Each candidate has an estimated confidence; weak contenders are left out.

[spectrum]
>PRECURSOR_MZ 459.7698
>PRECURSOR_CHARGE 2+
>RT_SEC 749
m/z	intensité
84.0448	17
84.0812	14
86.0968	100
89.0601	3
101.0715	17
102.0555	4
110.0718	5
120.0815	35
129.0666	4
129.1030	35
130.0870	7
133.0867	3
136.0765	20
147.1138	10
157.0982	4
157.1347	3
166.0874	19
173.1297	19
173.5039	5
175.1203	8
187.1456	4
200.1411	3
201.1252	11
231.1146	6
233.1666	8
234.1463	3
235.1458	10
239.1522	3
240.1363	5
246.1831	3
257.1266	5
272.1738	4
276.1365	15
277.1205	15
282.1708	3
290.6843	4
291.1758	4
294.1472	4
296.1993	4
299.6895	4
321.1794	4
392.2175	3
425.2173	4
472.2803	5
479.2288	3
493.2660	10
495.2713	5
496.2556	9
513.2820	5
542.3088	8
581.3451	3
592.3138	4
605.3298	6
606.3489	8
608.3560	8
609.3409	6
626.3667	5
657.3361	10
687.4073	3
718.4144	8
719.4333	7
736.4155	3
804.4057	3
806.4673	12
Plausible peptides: {"SIIEVTTR": 0.50, "VTIDTITR": 0.25}
Another sequence also explains some of the peaks.
Measured neutral mass: 917.525 Da
What each peak is for the first candidate:
84.0448: Imm-E-H2O
86.0968: Imm-L/I
102.0555: Imm-E
173.1297: a2
175.1203: y1
201.1252: b2
296.1993: b3-H2O
605.3298: y5
718.4144: y6

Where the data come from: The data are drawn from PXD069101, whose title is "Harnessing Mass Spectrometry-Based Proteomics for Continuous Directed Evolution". The material is from Saccharomyces cerevisiae. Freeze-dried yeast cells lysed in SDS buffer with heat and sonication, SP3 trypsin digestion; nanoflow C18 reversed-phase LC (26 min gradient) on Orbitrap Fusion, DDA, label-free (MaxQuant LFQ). Experimental condition: method: nano C18 LC, Orbitrap Fusion DDA, label-free. Digestion protease: trypsin. Fragmentation mode: HCD.